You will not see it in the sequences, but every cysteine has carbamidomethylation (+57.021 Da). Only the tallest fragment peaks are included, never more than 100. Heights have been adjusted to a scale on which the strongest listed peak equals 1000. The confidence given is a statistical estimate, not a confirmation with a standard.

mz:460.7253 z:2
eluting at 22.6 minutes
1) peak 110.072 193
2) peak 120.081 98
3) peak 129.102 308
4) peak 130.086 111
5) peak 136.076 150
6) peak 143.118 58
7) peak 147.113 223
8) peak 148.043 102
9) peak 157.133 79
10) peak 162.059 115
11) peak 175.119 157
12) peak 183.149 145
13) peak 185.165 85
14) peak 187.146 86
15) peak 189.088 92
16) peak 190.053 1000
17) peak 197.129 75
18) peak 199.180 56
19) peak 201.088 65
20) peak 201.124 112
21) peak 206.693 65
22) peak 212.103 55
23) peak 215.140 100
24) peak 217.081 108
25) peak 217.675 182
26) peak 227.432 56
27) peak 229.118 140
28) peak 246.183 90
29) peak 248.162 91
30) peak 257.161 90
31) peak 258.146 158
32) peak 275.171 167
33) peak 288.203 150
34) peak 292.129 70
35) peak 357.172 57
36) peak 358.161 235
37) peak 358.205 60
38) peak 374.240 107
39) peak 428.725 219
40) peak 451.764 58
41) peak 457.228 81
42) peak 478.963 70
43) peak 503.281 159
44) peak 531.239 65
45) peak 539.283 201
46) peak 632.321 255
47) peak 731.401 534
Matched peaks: y1 at 147.113; y2 at 275.171; y3 at 374.240; y4 at 503.281; y5 at 632.321; y6 at 731.401; b1 at 190.053; y1-H2O at 129.102; y1-NH3 at 130.086; y2-H2O at 257.161; y2-NH3 at 258.146; a1 at 162.059; p-CH4SO^2 at 428.725; int. VE-CO at 201.124; int. VE at 229.118; int. VEE at 358.161; int. VEEV at 457.228
Peptide matches:
  (ac)-M(ox)VEEVQK (prob. 0.99)
PTMs: acetylation on the N-terminus and oxidation on M1
Chemical formula: C38H65N9O15S
Theoretical neutral mass: 919.4321 Da
Mass error: +4.3 ppm
Matched intensity: 58%
Source protein: Pleiotropic regulator 1 (PLRG1, O43660)
Location: 1-7
Organism: Homo sapiens
Measured neutral mass: 919.436 Da
Order taken from the database: none

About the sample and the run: Source organism: Homo sapiens. The enzyme used for digestion was trypsin. Precursors were fragmented using HCD; instrument: Q Exactive.